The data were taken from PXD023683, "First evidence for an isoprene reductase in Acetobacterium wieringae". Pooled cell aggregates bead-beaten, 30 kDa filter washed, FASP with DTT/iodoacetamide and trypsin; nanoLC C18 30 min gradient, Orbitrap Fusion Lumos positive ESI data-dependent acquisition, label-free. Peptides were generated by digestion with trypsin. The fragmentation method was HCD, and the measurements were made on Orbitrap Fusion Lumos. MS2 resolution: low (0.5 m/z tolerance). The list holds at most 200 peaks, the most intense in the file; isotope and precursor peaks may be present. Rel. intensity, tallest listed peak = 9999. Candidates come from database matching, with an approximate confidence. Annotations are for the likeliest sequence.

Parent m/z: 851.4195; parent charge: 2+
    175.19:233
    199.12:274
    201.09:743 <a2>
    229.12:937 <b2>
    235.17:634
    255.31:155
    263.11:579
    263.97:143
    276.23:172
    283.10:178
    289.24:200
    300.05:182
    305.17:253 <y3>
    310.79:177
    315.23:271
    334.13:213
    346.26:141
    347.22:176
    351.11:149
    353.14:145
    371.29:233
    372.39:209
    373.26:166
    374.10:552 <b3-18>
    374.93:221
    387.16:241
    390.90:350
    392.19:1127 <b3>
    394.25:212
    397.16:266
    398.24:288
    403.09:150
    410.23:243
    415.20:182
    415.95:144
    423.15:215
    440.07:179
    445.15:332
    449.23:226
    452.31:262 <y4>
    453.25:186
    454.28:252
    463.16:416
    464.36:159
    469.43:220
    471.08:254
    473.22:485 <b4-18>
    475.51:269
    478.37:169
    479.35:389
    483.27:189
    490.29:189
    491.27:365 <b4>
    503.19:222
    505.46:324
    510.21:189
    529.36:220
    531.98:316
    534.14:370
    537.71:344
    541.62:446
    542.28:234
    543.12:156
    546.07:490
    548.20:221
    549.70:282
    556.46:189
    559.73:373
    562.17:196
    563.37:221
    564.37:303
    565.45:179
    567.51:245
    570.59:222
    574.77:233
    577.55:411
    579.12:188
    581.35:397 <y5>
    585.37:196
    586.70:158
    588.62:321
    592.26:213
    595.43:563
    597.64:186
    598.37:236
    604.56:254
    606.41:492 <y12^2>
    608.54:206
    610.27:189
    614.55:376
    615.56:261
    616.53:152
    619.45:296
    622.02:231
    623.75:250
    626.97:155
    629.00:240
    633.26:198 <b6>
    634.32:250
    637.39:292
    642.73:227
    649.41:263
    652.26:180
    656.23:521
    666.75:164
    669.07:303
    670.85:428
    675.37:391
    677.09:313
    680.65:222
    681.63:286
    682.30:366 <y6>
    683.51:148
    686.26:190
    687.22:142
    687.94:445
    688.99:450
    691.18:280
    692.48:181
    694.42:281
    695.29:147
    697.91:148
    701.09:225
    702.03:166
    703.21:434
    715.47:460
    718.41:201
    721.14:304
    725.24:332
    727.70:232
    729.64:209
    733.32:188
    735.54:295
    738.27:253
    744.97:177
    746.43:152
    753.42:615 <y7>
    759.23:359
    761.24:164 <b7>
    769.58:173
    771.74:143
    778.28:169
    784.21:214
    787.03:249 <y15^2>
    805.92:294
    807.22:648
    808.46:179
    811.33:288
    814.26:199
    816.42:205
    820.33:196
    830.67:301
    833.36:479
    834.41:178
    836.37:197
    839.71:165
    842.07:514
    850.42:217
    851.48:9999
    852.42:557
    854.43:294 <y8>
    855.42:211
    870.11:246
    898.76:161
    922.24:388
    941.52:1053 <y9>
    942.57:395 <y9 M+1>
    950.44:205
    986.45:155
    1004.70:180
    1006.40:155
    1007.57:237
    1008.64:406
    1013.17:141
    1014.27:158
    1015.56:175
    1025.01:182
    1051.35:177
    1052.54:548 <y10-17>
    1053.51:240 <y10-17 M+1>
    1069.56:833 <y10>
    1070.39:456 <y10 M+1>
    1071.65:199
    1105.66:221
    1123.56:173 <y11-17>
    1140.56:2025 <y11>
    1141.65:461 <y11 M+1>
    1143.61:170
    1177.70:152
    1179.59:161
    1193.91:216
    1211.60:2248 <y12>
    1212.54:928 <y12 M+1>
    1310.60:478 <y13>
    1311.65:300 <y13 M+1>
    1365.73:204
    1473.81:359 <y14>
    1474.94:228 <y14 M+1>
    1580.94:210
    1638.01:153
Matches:
* EVYVAAQSTATEFSAK 99%
Elemental formula: C75H116N18O27
Calculated mass: 1700.8257 Da
Precursor error: -0.8 ppm
Cleavages seen: 13 of 15
Residues whose order the peaks leave open: S14-K16